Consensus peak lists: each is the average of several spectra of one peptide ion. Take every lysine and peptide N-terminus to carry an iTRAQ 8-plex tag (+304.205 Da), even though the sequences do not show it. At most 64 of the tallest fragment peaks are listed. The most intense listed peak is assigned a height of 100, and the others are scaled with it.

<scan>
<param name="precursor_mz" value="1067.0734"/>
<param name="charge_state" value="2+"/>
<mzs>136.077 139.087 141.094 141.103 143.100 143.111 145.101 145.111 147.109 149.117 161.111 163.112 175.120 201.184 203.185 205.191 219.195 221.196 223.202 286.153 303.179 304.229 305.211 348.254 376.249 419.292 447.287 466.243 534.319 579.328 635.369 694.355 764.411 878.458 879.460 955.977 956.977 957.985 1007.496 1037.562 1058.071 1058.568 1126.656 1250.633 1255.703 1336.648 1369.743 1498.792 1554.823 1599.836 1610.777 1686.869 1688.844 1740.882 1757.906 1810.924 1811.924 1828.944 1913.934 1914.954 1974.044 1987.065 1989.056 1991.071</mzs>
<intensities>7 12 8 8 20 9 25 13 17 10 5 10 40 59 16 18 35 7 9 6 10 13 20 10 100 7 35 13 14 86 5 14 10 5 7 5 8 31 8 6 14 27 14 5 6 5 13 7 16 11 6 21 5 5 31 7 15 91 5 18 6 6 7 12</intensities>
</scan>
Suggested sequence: AASTENEKDLYQR
Estimated confidence: firm
Theoretical neutral mass: 2132.1323 Da
Matched intensity: 51%
Bond coverage: 12 of 12
Species: Escherichia coli
Assignments: 175.12 y1, 303.18 y2, 466.24 y3, 579.33 y4, 694.36 y5, 1126.66 y6, 1255.70 y7, 1369.74 y8, 1498.79 y9, 1599.84 y10, 1686.87 y11, 1757.91 y12, 879.46 y12++, 376.25 b1, 447.29 b2, 534.32 b3, 635.37 b4, 764.41 b5, 878.46 b6, 1007.50 b7, 1554.82 b9, 286.15 y2-NH3, 1740.88 y12-NH3, 348.25 a1, 419.29 a2, 1058.07 precursor-H2O++, 1058.57 precursor-NH3++, 136.08 Y immonium, 305.21 cleaved tag

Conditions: Sample source (organism): Escherichia coli. Method used for fragmentation: HCD.